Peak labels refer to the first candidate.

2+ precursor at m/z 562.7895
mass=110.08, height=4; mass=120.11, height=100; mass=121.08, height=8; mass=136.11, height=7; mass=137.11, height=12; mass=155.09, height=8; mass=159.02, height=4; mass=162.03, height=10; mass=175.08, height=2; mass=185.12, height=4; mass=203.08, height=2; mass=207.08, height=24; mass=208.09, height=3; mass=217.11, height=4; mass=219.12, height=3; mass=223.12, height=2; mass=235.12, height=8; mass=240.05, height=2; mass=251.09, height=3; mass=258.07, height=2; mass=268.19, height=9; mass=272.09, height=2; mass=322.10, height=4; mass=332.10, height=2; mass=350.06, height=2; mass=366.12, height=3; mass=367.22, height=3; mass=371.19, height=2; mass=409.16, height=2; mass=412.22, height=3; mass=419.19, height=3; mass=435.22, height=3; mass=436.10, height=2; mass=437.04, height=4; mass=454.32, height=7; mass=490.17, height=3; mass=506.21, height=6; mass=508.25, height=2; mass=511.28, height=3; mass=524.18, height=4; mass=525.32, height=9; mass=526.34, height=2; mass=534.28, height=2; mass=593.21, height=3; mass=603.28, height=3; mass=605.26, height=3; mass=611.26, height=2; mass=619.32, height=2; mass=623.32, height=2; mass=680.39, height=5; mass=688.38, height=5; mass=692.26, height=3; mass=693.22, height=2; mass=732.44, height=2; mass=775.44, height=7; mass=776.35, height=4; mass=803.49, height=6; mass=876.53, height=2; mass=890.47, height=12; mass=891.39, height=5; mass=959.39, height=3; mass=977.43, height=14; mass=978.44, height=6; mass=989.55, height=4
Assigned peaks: {"y1": 155.09, "y2": 268.19, "y3": 367.22, "y4": 454.32, "y5": 525.32, "y6": 688.38, "y7": 775.44, "y8": 890.47, "y9": 977.43, "b2": 235.12, "b3": 350.06, "b4": 437.04, "y1-H2O": 137.11, "y5-NH3": 508.25, "y9-H2O": 959.39, "b2-H2O": 217.11, "b3-H2O": 332.10, "b4-H2O": 419.19, "a2": 207.08, "a3": 322.10, "a4": 409.16, "imm(Y)": 136.11, "y5 M+1": 526.34, "y7 M+1": 776.35, "y8 M+1": 891.39, "y9 M+1": 978.44}
Suggested sequence: FSDSYASVIK[+8.0142]
Match probability: 99%
PTMs: a heavy SILAC label on K10; Molecular formula: C45[13C]6H77N9[15N]2O17; Theoretical neutral mass: 1123.5641 Da; Precursor mass error: +0.3 ppm; Intensity explained: 43%; Source protein: CTP synthase 1 (CTPS1, P17812); Location: 310-319; Species: Homo sapiens; Precursor neutral mass: 1123.564 Da; Stretches of unproven order: none

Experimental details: The biological material was derived from Homo sapiens. Which instrument? Orbitrap Fusion. Expect fragment mass errors of up to 0.5 m/z.